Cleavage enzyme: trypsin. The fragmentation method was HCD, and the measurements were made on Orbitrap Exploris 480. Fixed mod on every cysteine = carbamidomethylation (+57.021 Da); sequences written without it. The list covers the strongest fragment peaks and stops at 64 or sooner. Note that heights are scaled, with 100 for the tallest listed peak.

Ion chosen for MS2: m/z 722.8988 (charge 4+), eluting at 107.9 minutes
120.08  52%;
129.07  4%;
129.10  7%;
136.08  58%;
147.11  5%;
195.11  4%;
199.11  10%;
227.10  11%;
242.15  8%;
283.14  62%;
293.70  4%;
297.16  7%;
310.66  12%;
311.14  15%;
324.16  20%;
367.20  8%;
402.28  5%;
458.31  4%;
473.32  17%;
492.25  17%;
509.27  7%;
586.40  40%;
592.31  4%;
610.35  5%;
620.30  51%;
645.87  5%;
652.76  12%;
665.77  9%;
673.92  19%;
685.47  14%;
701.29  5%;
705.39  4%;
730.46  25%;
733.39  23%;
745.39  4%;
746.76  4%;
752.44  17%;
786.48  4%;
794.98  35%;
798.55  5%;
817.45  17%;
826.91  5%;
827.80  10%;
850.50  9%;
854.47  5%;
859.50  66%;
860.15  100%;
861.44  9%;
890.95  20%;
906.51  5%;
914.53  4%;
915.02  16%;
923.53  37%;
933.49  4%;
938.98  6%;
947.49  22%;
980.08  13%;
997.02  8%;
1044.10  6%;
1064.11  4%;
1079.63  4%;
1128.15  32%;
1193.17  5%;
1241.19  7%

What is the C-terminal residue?
Lysine (K)

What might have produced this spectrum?
1. FYPPEPAQLQEELTRYQLVLAVRK [confident, 99%]

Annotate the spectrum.
120.08 -> F immonium, 129.10 -> y1-H2O, 136.08 -> Y immonium, 147.11 -> y1, 195.11 -> internal PP, 199.11 -> internal PE-CO, 227.10 -> internal PE, 242.15 -> internal QL, 283.14 -> a2, 293.70 -> y5^2+, 297.16 -> internal PAQ, 311.14 -> b2, 324.16 -> internal PPE, 402.28 -> y3, 473.32 -> y4, 492.25 -> internal PPEPA, 586.40 -> y5, 620.30 -> internal PPEPAQ, 673.92 -> y11^2+, 685.47 -> y6, 730.46 -> y12^2+, 752.44 -> y19^3+, 794.98 -> y13^2+, 798.55 -> y7, 827.80 -> y21^3+, 850.50 -> y14-H2O^2+, 859.50 -> y14^2+, 860.15 -> y22^3+, 914.53 -> y15-H2O^2+, 915.02 -> y15-NH3^2+, 923.53 -> y15^2+, 980.08 -> y16^2+, 1044.10 -> y17^2+, 1079.63 -> y18^2+, 1128.15 -> y19^2+, 1241.19 -> y21^2+

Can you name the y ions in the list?
y1, y3, y4, y5, y6, y7, y11, y12, y13, y14, y15, y16, y17, y18, y19, y21 and y22.

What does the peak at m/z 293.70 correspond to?
The ion y5^2+ gives the peak at m/z 293.70; it corresponds to the last 5 residues (LAVRK), charge 2+.